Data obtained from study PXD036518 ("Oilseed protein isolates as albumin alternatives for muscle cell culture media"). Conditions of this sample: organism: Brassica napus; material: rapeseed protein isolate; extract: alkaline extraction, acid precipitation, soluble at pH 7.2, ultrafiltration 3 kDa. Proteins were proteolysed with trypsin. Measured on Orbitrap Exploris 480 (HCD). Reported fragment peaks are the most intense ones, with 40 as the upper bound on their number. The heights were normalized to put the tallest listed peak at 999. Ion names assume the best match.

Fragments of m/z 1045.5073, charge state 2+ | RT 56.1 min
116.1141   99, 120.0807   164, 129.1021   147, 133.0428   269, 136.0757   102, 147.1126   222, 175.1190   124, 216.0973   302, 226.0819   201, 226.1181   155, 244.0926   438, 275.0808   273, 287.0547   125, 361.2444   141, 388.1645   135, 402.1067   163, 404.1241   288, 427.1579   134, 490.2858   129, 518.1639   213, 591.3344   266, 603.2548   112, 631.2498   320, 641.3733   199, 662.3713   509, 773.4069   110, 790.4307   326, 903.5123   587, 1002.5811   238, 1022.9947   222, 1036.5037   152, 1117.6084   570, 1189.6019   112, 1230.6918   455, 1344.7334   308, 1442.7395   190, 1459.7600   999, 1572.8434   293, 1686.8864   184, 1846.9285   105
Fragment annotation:
* 147.1126 = y1 +K
* 361.2444 = y3 +TI
* 490.2858 = y4 +E
* 591.3344 = y5 +T
* 662.3713 = y6 +A
* 790.4307 = y7 +Q
* 903.5123 = y8 +L
* 1002.5811 = y9 +V
* 1117.6084 = y10 +D
* 1230.6918 = y11 +L
* 1344.7334 = y12 +N
* 1459.7600 = y13 +D
* 1572.8434 = y14 +L
* 1686.8864 = y15 +N
* 1846.9285 = y16 +C[Carbamidomethyl]
* 244.0926 = b2 +NE
* 404.1241 = b3 +C[Carbamidomethyl]
* 518.1639 = b4 +N
* 631.2498 = b5 +L
* 129.1021 = y1-H2O
* 773.4069 = y7-NH3
* 1442.7395 = y13-NH3
* 226.0819 = b2-H2O
* 216.0973 = a2
* 603.2548 = a5
* 1036.5037 = p-H2O^2
* 275.0808 = C[Carbamidomethyl]N internal
* 388.1645 = C[Carbamidomethyl]NL internal
* 133.0428 = immonium C(cam)
Assignment: NEC[Carbamidomethyl]NLDNLDVLQATETIK - near certain
Chemical formula: C86H144N24O34S
Calculated mass: 2088.9997 Da
Precursor mass error: +0.1 ppm
Share of listed intensity explained: 84%
Measured neutral mass: 2089.000 Da